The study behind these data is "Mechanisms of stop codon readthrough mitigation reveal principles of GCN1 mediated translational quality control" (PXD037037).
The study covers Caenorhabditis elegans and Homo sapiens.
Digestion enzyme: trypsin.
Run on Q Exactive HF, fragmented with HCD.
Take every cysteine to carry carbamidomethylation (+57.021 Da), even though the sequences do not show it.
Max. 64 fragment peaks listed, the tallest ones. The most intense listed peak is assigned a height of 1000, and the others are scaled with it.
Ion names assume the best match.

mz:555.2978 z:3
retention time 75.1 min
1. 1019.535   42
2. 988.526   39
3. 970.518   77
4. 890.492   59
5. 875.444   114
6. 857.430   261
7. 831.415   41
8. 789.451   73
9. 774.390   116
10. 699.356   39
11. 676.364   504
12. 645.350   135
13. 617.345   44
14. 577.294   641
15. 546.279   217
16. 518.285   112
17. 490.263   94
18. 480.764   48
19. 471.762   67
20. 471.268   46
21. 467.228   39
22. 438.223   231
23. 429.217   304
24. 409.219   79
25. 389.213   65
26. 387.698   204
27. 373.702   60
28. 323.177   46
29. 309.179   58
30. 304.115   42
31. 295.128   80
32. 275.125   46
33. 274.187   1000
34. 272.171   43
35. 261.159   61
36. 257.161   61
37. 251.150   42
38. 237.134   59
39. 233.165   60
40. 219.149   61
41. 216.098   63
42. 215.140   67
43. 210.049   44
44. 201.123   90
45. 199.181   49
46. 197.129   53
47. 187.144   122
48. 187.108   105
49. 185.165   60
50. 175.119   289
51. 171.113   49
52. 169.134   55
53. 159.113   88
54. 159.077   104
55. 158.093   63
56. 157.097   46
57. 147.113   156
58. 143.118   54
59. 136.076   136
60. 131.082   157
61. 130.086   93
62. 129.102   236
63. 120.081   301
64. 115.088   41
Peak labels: a2 = 131.082; y1-NH3 = 158.093; b2 = 159.077; internal VS-CO = 159.113; y1 = 175.119; internal VS = 187.108; internal TI-CO = 187.144; internal TI-H2O = 197.129; internal TI = 215.140; internal HV = 237.134; internal LH = 251.150; y2-NH3 = 257.161; y2 = 274.187; internal HH = 275.125; internal STD = 304.115; b6++ = 323.177; b7++ = 387.698; y3 = 389.213; b4 = 409.219; b8-H2O++ = 429.217; b8++ = 438.223; internal HVET = 467.228; y4 = 490.263; a5 = 518.285; b5 = 546.279; y5 = 577.294; b6 = 645.350; y6 = 676.364; b7 = 774.390; y7 = 789.451; b8-H2O = 857.430; b8 = 875.444; y8 = 890.492; b9-H2O = 970.518; b9 = 988.526; y9 = 1019.535
Peptide: SALHHVETIVSTDVR [confident, 99%]
Modified residues: none
Molecular formula: C71H118N22O24
Intensity explained: 73%
Source protein: Thymosin beta (tth-1, O17389)
Protein positions: 132-146
Taxon: Caenorhabditis elegans